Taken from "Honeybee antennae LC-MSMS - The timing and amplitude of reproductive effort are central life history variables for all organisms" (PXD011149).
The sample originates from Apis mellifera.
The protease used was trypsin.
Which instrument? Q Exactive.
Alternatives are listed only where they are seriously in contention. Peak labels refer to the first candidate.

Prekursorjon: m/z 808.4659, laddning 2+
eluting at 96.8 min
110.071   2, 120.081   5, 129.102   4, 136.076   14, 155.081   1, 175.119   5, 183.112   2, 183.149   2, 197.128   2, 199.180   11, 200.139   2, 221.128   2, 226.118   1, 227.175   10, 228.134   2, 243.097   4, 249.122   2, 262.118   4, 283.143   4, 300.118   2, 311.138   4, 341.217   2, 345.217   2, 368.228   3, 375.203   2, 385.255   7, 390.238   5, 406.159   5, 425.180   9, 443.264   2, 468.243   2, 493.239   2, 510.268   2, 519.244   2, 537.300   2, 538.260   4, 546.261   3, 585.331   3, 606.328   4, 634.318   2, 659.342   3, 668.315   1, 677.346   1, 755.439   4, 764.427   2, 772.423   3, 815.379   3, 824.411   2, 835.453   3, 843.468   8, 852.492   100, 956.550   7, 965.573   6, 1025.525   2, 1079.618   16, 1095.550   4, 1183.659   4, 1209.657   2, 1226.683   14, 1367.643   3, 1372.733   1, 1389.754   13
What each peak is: 120.081 is imm. F, 136.076 is imm. Y, 155.081 is internal PG, 175.119 is y1, 199.180 is a2, 200.139 is internal NI-CO, 227.175 is b2, 228.134 is internal NI, 262.118 is internal FN, 283.143 is internal YF-CO, 311.138 is internal YF, 368.228 is y3-NH3, 375.203 is internal FNI, 385.255 is y3, 390.238 is b3, 425.180 is internal YFN, 468.243 is internal PGLAE, 537.300 is b4, 585.331 is y5, 634.318 is b5-NH3, 755.439 is y7, 764.427 is b6, 843.468 is b7-H2O, 852.492 is y8, 965.573 is y9, 1079.618 is y10, 1209.657 is y11-NH3, 1226.683 is y11, 1372.733 is y12-NH3, 1389.754 is y12
Peptide call: LIYFNIPGLAEPIR
Posterior probability: 99%
Mods: none | Calculated monoisotopic mass: 1614.9134 Da | Share of listed intensity explained: 75% | Backbone bonds with an ion: 9 of 13 | Protein's organism: Apis mellifera | Measured neutral mass: 1614.917 Da | Residues the ladder does not order: G8-L9, A10-E11, P12-I13